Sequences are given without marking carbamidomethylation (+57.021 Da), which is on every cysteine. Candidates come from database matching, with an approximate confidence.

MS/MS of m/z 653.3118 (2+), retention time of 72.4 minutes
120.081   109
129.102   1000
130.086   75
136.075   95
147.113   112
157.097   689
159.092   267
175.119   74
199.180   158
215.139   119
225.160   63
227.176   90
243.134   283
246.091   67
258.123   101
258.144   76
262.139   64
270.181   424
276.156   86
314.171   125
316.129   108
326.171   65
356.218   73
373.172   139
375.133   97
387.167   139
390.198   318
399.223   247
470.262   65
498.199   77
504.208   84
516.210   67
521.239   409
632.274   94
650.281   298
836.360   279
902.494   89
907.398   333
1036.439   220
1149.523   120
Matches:
1. (carb)-ILEAWEMNEK: 0.99
Chemical formula: C57H88N14O19S | Monoisotopic mass: 1304.6071 Da | Precursor error: +1.5 ppm | Intensity explained: 87% | Protein match: Serine/threonine-protein phosphatase 6 regulatory subunit 3 (PPP6R3, Q5H9R7) | Organism: Homo sapiens | Measured neutral mass: 1304.609 Da | Order not fixed by the main ion series: none
Marked peaks: y1 at 147.113; y2 at 276.156; y3 at 390.198; y4 at 521.239; y5 at 650.281; y6 at 836.360; y7 at 907.398; y8 at 1036.439; y9 at 1149.523; b1 at 157.097; b2 at 270.181; b3 at 399.223; b4 at 470.262; y1-NH3 at 130.086; y2-H2O at 258.144; y3-NH3 at 373.172; y4-NH3 at 504.208; y5-H2O at 632.274; a1 at 129.102; internal LE-CO at 215.139; internal LE at 243.134; internal MN at 246.091; internal AW at 258.123; internal LEA at 314.171; internal WE at 316.129; internal EMN at 375.133; internal EAW at 387.167; internal EAWE at 516.210; imm. W at 159.092

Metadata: organism=Homo sapiens. Recorded for this sample: clinical group: histologically normal; time: adult; material: monocytes; extract: basic reversed-phase peptide fractionation; method: basic reversed-phase fractionation, LTQ Orbitrap Elite; fraction: 13. Proteolysis: trypsin. Dissociation method: HCD.